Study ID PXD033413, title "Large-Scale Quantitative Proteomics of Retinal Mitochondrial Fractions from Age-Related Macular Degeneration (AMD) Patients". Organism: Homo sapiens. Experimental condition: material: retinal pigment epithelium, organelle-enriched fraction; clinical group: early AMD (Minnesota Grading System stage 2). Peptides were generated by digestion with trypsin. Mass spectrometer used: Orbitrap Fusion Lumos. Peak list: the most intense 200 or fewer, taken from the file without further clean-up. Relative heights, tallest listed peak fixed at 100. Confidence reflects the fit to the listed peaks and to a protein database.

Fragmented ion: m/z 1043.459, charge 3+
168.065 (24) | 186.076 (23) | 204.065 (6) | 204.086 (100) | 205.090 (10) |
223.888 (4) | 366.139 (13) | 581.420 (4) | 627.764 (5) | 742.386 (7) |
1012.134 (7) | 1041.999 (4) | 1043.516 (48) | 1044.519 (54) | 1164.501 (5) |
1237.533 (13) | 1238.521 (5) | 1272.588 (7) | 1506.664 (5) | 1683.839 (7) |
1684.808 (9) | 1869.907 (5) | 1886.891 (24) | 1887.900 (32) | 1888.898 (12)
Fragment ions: no assignments
Potential peptides: unassigned
Measured neutral mass: 3127.355 Da